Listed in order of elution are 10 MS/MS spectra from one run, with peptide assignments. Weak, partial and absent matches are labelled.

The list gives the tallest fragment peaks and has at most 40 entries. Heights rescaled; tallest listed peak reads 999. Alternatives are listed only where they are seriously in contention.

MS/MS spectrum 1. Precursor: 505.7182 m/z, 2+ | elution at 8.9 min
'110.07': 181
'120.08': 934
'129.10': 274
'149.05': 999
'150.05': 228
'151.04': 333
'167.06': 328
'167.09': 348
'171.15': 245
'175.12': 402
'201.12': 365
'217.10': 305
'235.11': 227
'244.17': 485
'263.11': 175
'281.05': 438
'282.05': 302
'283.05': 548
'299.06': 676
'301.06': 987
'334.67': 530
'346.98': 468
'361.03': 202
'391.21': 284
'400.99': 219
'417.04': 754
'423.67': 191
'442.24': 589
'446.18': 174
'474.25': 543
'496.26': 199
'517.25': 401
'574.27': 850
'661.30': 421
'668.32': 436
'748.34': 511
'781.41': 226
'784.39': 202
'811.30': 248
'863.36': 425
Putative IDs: {"FS(+27.99)SSGGGGGGGR": "75%", "(+27.99)-FSSSGGGGGGGR": "10%"}
Protein's organism: Homo sapiens; Measured neutral mass: 1009.422 Da
Assignments for the first candidate:
* 120.08 = immonium F
* 175.12 = y1
* 235.11 = a2
* 263.11 = b2
* 517.25 = y7
* 574.27 = y8
* 661.30 = y9
* 748.34 = y10
* 863.36 = y11

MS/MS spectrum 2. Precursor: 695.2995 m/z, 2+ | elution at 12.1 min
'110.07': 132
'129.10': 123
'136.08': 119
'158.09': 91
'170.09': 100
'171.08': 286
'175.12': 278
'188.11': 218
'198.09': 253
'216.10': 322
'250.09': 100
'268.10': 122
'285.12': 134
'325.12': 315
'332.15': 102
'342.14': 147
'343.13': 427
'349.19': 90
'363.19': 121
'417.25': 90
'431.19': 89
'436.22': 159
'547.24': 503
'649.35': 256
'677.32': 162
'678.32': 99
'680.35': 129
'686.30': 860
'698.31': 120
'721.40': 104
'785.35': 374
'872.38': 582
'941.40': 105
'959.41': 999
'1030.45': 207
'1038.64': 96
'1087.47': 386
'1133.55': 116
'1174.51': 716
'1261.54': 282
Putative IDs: {"QSSGASSSS(+27.99)FSSSR": "80%"}
Measured neutral mass: 1388.584 Da
Assignments:
* 158.09 = y1-NH3
* 175.12 = y1
* 188.11 = a2
* 198.09 = b2-H2O
* 216.10 = b2
* 285.12 = b3-H2O
* 342.14 = b4-H2O
* 343.13 = b4-NH3
* 349.19 = y3
* 431.19 = b5
* 436.22 = y4
* 686.30 = parent-H2O++
* 698.31 = y6
* 785.35 = y7
* 872.38 = y8
* 941.40 = y9-H2O
* 959.41 = y9
* 1030.45 = y10
* 1087.47 = y11
* 1174.51 = y12
* 1261.54 = y13

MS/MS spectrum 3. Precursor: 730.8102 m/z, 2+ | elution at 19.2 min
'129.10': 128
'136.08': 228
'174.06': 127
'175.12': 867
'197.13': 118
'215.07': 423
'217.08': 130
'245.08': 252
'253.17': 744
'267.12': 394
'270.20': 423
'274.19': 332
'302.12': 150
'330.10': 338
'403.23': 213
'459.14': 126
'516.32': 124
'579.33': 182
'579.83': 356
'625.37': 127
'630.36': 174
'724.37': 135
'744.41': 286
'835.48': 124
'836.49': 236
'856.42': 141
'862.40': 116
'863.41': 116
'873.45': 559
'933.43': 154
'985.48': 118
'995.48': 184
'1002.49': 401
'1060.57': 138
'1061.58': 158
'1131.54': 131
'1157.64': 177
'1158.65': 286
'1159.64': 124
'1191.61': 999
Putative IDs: {"(+27.99)-GEDEEENNLEVR": "85%"}
Monoisotopic mass: 1459.6063 Da; Explained intensity: 40%; Backbone bonds with an ion: 10 of 11; Protein's organism: Homo sapiens; Measured neutral mass: 1459.606 Da
Assignments:
* 175.12 = y1
* 215.07 = b2
* 274.19 = y2
* 330.10 = b3
* 403.23 = y3
* 459.14 = b4
* 516.32 = y4
* 630.36 = y5
* 744.41 = y6
* 856.42 = y7-NH3
* 873.45 = y7
* 985.48 = y8-NH3
* 1002.49 = y8
* 1131.54 = y9

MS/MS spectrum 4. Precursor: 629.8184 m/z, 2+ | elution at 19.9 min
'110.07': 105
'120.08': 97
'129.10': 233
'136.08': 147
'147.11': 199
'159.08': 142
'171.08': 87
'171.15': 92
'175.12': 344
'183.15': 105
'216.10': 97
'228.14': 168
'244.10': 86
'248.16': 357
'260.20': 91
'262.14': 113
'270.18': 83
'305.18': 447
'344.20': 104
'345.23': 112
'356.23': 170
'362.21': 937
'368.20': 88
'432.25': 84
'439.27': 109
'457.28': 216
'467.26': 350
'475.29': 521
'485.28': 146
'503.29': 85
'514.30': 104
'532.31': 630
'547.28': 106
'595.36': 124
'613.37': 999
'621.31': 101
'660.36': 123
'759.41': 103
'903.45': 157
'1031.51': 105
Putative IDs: {"LNQDQLDAVS(+27.99)K": "40%"}
Measured neutral mass: 1257.622 Da
Assignments:
* 129.10 = y1-H2O
* 147.11 = y1
* 228.14 = b2
* 262.14 = y2
* 432.25 = y4
* 547.28 = y5
* 621.31 = parent-NH3++
* 660.36 = y6
* 903.45 = y8
* 1031.51 = y9

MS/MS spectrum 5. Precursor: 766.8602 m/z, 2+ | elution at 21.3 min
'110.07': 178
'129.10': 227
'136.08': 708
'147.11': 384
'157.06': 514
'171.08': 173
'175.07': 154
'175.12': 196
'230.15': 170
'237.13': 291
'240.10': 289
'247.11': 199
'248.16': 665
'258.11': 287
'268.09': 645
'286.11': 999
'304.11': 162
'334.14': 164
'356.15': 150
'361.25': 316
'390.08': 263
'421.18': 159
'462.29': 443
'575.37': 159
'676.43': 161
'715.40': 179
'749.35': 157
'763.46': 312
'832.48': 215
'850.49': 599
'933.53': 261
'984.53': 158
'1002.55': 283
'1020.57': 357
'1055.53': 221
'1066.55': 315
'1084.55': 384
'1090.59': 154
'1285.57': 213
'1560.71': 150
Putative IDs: {"D(-18.01)STYSM(+15.99)SSTLTLTK": "35%", "DS(-18.01)TYSM(+15.99)SSTLTLTK": "25%", "DST(-18.01)YSM(+15.99)SSTLTLTK": "25%"}
Measured neutral mass: 1531.706 Da
Assignments for the first candidate:
* 129.10 = y1-H2O
* 136.08 = immonium Y
* 147.11 = y1
* 157.06 = a2
* 175.07 = internal-SS
* 230.15 = y2-H2O
* 248.16 = y2
* 258.11 = a3
* 268.09 = b3-H2O
* 286.11 = b3
* 361.25 = y3
* 462.29 = y4
* 575.37 = y5
* 676.43 = y6
* 763.46 = y7
* 832.48 = y8-H2O
* 850.49 = y8
* 933.53 = y9-CH4SO
* 1020.57 = y10-CH4SO
* 1066.55 = y10-H2O
* 1084.55 = y10
* 1285.57 = b12

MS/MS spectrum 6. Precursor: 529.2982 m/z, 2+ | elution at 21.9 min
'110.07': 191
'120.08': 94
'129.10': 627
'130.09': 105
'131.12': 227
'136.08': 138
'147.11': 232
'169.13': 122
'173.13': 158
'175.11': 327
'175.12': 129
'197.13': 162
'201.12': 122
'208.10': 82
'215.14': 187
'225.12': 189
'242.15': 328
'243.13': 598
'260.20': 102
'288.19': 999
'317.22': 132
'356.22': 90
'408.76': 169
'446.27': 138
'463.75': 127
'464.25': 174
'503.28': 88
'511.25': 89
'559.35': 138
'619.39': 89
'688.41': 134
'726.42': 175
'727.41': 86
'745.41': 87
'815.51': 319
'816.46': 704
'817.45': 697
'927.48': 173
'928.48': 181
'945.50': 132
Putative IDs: {"LQAE(+57.02)IEGLK": "55%", "LQAEIE(+57.02)GLK": "20%"}
Measured neutral mass: 1056.582 Da
Assignments for the first candidate:
* 129.10 = y1-H2O
* 130.09 = y1-NH3
* 147.11 = y1
* 225.12 = b2-NH3
* 242.15 = b2
* 260.20 = y2
* 317.22 = y3
* 446.27 = y4
* 463.75 = y8-H2O++
* 464.25 = y8-NH3++
* 559.35 = y5
* 727.41 = y6-H2O
* 745.41 = y6
* 816.46 = y7
* 927.48 = y8-NH3
* 928.48 = y8-NH3 isotope

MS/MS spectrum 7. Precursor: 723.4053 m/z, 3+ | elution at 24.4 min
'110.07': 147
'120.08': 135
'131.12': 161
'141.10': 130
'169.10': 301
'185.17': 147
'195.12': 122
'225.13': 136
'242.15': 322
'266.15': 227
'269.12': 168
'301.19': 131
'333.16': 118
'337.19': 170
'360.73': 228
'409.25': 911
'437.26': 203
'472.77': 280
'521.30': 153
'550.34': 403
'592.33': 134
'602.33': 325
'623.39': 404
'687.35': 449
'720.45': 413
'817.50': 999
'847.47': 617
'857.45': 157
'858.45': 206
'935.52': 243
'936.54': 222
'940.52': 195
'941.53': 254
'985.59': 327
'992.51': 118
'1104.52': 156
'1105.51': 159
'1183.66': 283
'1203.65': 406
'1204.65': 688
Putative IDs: {"SVLHLPEAPPAAPAPPPPKPGK": "90%"}
Monoisotopic mass: 2167.2154 Da; Explained intensity: 57%; Backbone bonds with an ion: 10 of 21; Protein's organism: Homo sapiens; Measured neutral mass: 2167.194 Da; Specificity: one end was not made by the enzyme
Assignments:
* 110.07 = immonium H
* 169.10 = b2-H2O
* 195.12 = internal-PP
* 266.15 = internal-APP
* 301.19 = y3
* 337.19 = internal-APPA
* 360.73 = y7++
* 409.25 = y8++
* 437.26 = b4
* 472.77 = b9++
* 521.30 = b10++
* 550.34 = b5
* 592.33 = b12++
* 623.39 = y6
* 720.45 = y7
* 817.50 = y8
* 847.47 = b8
* 985.59 = y10
* 1183.66 = b12

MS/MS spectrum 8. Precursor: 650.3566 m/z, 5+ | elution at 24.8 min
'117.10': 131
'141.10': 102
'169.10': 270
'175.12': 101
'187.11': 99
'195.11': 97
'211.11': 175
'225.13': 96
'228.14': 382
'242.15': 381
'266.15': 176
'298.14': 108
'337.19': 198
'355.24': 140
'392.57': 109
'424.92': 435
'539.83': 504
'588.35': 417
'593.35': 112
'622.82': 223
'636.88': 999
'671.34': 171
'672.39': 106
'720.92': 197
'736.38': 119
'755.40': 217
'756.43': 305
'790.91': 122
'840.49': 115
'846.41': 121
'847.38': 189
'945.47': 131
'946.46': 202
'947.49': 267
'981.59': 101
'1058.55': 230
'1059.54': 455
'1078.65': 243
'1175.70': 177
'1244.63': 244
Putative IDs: {"VQPGENSVLHLPEAPPAAPAPPPPKPGKE(+57.02)LR": "25%", "VQPGENSVLHLPEAPPAAPAPPPPKPGK(+57.02)ELR": "15%"}
Measured neutral mass: 3246.747 Da
Assignments for the first candidate:
* 141.10 = internal-AP-CO
* 169.10 = internal-AP
* 175.12 = y1
* 187.11 = internal-SV
* 195.11 = internal-PP
* 211.11 = b2-NH3
* 228.14 = b2
* 266.15 = internal-APP
* 298.14 = internal-PEA
* 337.19 = internal-APPA
* 392.57 = y10+++
* 424.92 = y11+++
* 539.83 = y9++
* 588.35 = y10++
* 636.88 = y11++
* 672.39 = y12++
* 720.92 = y13++
* 736.38 = b14++
* 756.43 = y6
* 840.49 = y16++
* 981.59 = y8
* 1078.65 = y9
* 1175.70 = y10

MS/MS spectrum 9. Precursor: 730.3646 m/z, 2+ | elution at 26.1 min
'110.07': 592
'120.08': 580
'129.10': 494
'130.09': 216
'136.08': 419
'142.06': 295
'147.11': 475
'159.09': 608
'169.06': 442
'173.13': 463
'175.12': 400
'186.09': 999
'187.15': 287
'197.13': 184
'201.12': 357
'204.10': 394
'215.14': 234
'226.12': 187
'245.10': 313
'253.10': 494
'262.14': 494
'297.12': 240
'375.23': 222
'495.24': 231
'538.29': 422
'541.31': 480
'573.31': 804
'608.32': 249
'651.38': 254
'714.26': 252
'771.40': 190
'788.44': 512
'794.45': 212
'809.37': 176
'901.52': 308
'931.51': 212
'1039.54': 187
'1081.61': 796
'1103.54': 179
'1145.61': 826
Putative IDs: {"(+27.99)-TGQPM(+15.99)IHIYLDK": "75%", "(+27.99)-TGQP(+15.99)MIHIYLDK": "10%", "T(+27.99)GQPM(+15.99)IHIYLDK": "5%"}
Protein's organism: Homo sapiens; Measured neutral mass: 1458.715 Da
Assignments for the first candidate:
* 110.07 = immonium H
* 129.10 = y1-H2O
* 130.09 = y1-NH3
* 136.08 = immonium Y
* 147.11 = y1
* 169.06 = b2-H2O
* 186.09 = internal-GQ
* 226.12 = internal-QP
* 245.10 = internal-PM(+15.99)
* 262.14 = y2
* 297.12 = b3-H2O
* 375.23 = y3
* 495.24 = internal-PM(+15.99)IH
* 538.29 = y4
* 541.31 = y9-CH4SO++
* 573.31 = y9++
* 608.32 = internal-PM(+15.99)IHI
* 651.38 = y5
* 771.40 = internal-PM(+15.99)IHIY
* 788.44 = y6
* 809.37 = b7
* 901.52 = y7
* 1081.61 = y9-CH4SO
* 1145.61 = y9

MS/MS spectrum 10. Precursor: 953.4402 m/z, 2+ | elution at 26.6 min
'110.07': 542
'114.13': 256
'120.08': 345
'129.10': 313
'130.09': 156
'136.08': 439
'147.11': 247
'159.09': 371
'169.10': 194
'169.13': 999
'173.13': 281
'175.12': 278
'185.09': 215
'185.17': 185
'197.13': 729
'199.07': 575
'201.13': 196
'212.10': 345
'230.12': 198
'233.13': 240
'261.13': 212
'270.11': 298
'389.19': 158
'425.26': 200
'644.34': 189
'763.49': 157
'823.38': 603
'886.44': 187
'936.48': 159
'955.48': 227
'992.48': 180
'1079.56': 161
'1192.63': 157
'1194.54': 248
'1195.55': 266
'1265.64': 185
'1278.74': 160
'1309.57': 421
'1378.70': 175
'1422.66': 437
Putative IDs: {"DTAPVLDSDGSYFIYS(+27.99)K": "20%", "DTAPVLDSDGS(+27.99)YFIYSK": "15%"}
Measured neutral mass: 1904.866 Da
Assignments for the first candidate:
* 120.08 = immonium F
* 129.10 = y1-H2O
* 130.09 = y1-NH3
* 136.08 = immonium Y
* 147.11 = y1
* 199.07 = b2-H2O
* 270.11 = b3-H2O
* 992.48 = y8
* 1194.54 = y10
* 1195.55 = y10 isotope
* 1309.57 = y11
* 1422.66 = y12

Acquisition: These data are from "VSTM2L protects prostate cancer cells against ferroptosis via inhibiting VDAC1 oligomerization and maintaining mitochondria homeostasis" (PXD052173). Source organism: Homo sapiens. The study asks how VSTM2L regulates ferroptosis in prostate cancer cells through VDAC1. Flag-tagged VDAC1 or VSTM2L was immunoprecipitated from overexpressing LNCaP cells and co-precipitated proteins were identified by mass spectrometry. Conditions of this sample: strain: LNCaP; material: cells; health: prostate cancer; genotype: overexpression of Flag-VDAC1; treatment: anti-Flag pull-down of VDAC1; extract: anti-Flag immunoprecipitate, gel bands. Cleavage enzyme: trypsin. MS2 spectra: HCD, acquired on Q Exactive HF.